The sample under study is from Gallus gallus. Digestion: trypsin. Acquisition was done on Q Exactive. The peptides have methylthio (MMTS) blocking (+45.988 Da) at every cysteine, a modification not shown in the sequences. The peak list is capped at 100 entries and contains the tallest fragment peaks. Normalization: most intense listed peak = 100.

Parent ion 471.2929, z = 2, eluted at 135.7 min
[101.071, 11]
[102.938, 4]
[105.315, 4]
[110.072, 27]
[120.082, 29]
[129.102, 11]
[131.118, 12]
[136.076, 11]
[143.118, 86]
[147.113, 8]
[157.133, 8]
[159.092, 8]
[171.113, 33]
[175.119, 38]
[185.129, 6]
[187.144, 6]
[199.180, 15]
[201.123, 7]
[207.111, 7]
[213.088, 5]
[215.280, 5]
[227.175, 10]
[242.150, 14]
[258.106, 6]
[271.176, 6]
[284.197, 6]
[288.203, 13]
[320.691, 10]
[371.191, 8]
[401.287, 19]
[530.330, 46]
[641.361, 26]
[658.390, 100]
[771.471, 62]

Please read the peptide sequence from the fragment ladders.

Precursor m/z 471.2929, charge 2+, neutral mass 940.571 Da.

Stepping through the y ions from the C-terminus, beginning from water plus a proton (19.018):
y1 175.119: +156.101 = R
y2 288.203: +113.084 = L/I
y3 401.287: +113.084 = L/I
y4 530.330: +129.043 = E
y5 658.390: +128.060 = Q
y6 771.471: +113.081 = L/I
From the end of the y ladder to the whole peptide (MH+): 170.11 = perhaps A + V, or G + L/I (order unknown)

b series | from N-terminus | start H+ (1.007):
b2 171.113: +170.106 = perhaps A + V, or G + L/I (order unknown)
b3 284.197: +113.084 = L/I

Partial sequence: {170.106}LQELLR. I and L are not distinguished.

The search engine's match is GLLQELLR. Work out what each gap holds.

The gap of 170.106 is GL, calculated 170.106.
The peptide's calculated mass is 940.571 Da.

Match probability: 99%
Assignments:
175.119 → y1
288.203 → y2
401.287 → y3
530.330 → y4
658.390 → y5
771.471 → y6
171.113 → b2
284.197 → b3
271.176 → y2-NH3
641.361 → y5-NH3
320.691 → y5-H2O++
143.118 → a2
199.180 → internal LL-CO
227.175 → internal LL
242.150 → internal LQ
258.106 → internal QE
371.191 → internal LQE
101.071 → immonium Q